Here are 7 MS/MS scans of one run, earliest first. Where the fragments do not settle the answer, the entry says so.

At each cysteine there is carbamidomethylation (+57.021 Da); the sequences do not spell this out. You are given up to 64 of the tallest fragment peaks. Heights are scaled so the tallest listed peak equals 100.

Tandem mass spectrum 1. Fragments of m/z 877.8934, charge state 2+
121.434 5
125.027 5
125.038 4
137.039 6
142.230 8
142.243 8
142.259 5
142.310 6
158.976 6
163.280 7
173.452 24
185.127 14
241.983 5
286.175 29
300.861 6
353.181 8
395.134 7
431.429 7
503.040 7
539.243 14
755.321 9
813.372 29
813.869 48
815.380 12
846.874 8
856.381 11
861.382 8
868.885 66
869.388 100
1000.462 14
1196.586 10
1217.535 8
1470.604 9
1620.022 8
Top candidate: EGR(+10.01)GESENAGTNQETR(+10.01) [90%]
PTMs: a heavy SILAC label on R3 and a heavy SILAC label on R16; Calculated mass: 1753.7730 Da; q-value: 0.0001; Protein match: Serine/arginine-rich splicing factor 4 (SRSF4, Q08170); Taxon: Homo sapiens; Residues whose order the peaks leave open: G2-R3, G4-E5, S6-E7, N8-A9, G10-E14
Peak identities:
  185.127 y1
  286.175 y2
  353.181 b3
  539.243 b5
  755.321 b7
  813.372 y15 2+
  813.869 y15 2+ iso1
  815.380 y7
  868.885 p-H2O 2+
  869.388 p-NH3 2+
  1000.462 y9

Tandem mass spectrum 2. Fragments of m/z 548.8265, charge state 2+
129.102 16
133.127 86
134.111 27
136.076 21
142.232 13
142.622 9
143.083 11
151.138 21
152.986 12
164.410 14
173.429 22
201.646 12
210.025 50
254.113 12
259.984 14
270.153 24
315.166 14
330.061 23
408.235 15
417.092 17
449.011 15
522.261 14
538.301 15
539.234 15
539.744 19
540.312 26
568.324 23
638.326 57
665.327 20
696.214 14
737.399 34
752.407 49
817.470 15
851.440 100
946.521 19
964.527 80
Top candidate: K(+4.03)LNVTEQEK(+4.03) [99%]
PTMs: a SILAC label on K1 and a SILAC label on K9; Calculated mass: 1095.6376 Da; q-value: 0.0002; Protein match: Alpha-enolase (ENO1, P06733); Taxon: Homo sapiens; Residues whose order the peaks leave open: T5-E6
Peak identities:
  133.127 y1-H2O
  134.111 y1-NH3
  151.138 y1
  315.166 internal NVT
  408.235 y3
  540.312 p-NH3 2+
  638.326 y5
  737.399 y6
  817.470 b7
  851.440 y7
  946.521 b8
  964.527 y8

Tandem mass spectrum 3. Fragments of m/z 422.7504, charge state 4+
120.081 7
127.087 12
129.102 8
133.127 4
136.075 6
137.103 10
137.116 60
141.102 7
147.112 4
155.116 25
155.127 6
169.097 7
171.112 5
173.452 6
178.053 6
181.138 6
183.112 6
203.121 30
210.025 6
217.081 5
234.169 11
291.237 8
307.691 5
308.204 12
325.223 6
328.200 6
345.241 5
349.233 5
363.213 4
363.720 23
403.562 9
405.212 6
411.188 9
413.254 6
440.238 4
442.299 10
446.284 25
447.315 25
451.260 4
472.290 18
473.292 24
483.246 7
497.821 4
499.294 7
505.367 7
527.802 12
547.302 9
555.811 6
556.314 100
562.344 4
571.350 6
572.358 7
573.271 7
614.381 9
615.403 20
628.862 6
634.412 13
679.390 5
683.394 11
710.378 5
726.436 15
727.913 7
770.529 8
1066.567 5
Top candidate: K(+8.01)PPTDEELK(+8.01)ETIK(+8.01)K(+8.01) [99%]
PTMs: a heavy SILAC label on K1, a heavy SILAC label on K9, a heavy SILAC label on K13 and a heavy SILAC label on K14; Calculated mass: 1686.9709 Da; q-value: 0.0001; Protein match: Protein DEK (DEK, P35659); Taxon: Homo sapiens; Residues whose order the peaks leave open: K1-P2, T11-I12
Peak identities:
  137.116 y1-H2O
  155.127 y1
  234.169 b2
  291.237 y2
  442.299 y7 2+
  497.821 y8-H2O 2+
  505.367 y4
  527.802 b9 2+
  547.302 b5
  562.344 y9-H2O 2+
  571.350 y9 2+
  628.862 y10 2+
  634.412 y5
  679.390 y11 2+
  727.913 y12 2+
  770.529 y6

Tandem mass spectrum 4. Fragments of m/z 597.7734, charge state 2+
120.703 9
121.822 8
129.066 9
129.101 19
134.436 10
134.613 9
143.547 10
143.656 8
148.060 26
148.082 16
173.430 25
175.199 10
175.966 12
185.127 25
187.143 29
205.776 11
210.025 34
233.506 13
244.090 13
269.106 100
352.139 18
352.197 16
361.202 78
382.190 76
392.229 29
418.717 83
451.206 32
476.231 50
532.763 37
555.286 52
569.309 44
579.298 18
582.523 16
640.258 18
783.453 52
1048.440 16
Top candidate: GADDDR(+10.01)PSWR(+10.01) [99%]
PTMs: a heavy SILAC label on R6 and a heavy SILAC label on R10; Calculated mass: 1193.5328 Da; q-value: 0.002; Protein match: Eukaryotic translation initiation factor 3 subunit A (EIF3A, Q14152); Taxon: Homo sapiens; Residues whose order the peaks leave open: G1-A2, P7-W9
Peak identities:
  129.066 b2
  185.127 y1
  244.090 b3
  352.197 y5-H2O 2+
  361.202 y5 2+
  418.717 y6 2+
  476.231 y7 2+
  555.286 y4
  640.258 b6

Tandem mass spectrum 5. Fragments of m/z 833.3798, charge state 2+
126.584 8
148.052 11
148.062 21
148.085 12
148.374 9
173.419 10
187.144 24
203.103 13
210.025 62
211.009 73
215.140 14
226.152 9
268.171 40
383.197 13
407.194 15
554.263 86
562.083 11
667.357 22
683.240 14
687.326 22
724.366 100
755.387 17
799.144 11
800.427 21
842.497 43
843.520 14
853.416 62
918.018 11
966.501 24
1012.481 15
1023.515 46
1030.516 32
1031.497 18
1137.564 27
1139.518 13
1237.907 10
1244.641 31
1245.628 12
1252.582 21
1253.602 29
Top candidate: GGGGGQDNGLEGLGNDSR(+6.02) [99%]
PTMs: a heavy SILAC label on R18; Calculated mass: 1664.7446 Da; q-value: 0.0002; Protein match: U1 small nuclear ribonucleoprotein 70 kDa (SNRNP70, P08621); Taxon: Homo sapiens; Residues whose order the peaks leave open: G1-Q6, G14-N15, S17-R18
Peak identities:
  268.171 y2
  383.197 y3
  554.263 y5
  667.357 y6
  683.240 b9-NH3
  724.366 y7
  853.416 y8
  966.501 y9
  1023.515 y10
  1137.564 y11
  1252.582 y12

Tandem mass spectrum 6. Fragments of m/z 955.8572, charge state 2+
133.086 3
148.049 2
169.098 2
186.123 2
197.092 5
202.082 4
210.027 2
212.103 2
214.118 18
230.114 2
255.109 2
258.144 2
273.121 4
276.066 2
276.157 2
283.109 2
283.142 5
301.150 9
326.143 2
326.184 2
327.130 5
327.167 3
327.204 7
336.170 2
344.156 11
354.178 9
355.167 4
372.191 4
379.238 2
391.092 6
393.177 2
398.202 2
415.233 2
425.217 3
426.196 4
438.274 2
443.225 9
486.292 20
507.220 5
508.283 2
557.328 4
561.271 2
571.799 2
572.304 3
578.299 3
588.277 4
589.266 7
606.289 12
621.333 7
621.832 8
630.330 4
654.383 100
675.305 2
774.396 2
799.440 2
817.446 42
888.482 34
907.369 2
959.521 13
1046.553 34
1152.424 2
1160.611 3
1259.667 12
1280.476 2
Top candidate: unassigned

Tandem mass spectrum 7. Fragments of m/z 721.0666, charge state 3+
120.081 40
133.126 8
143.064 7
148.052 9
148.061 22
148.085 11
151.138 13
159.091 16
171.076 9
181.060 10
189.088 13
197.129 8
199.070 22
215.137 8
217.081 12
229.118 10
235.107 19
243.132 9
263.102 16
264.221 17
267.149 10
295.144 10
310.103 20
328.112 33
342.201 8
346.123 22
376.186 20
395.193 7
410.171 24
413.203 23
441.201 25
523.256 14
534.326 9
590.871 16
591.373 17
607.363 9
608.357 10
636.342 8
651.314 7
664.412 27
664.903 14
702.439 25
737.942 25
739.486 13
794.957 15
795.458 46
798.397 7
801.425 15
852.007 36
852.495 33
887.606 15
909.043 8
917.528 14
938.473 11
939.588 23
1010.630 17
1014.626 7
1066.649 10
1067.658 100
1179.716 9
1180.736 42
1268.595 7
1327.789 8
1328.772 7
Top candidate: ESEIIDFFLGASLK(+4.03)DEVLK(+4.03) [99%]
PTMs: a SILAC label on K14 and a SILAC label on K19; Calculated mass: 2160.1806 Da; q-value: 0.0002; Protein match: Small ribosomal subunit protein uS5 (RPS2, P15880); Taxon: Homo sapiens; Residues whose order the peaks leave open: E1-S2, S12-L13, D15-V17
Peak identities:
  120.081 F immonium
  133.126 y1-H2O
  151.138 y1
  189.088 a2
  199.070 b2-H2O
  215.137 internal EI-CO
  217.081 b2
  229.118 internal ID
  235.107 internal DF-CO
  243.132 internal EI
  263.102 internal DF
  264.221 y2
  267.149 internal FF-CO
  295.144 internal FF
  328.112 b3-H2O
  342.201 internal IID
  346.123 b3
  376.186 internal IDF
  410.171 internal DFF
  441.201 b4-H2O
  523.256 internal IDFF
  534.326 y10 2+
  590.871 y11 2+
  591.373 y11 2+ iso1
  607.363 y5
  664.412 y12 2+
  737.942 y13 2+
  739.486 y6
  795.458 y14 2+
  852.007 y15 2+
  939.588 y8
  1010.630 y9
  1067.658 y10
  1180.736 y11
  1327.789 y12

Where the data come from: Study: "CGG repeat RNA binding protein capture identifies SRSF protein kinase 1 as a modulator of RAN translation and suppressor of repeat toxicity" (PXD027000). The biological material was derived from Homo sapiens. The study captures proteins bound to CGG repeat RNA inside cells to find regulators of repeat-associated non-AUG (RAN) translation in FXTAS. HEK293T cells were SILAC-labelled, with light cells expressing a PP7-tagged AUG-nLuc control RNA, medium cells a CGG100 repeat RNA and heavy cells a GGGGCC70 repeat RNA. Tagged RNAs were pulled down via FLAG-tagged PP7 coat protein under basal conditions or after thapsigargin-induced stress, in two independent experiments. Recorded for this sample: strain: HEK293T; material: cells; extract: FLAG pull-down of PP7-tagged RNA. Enzymatic digestion was performed using trypsin. Recorded with HCD fragmentation (instrument: Orbitrap Fusion).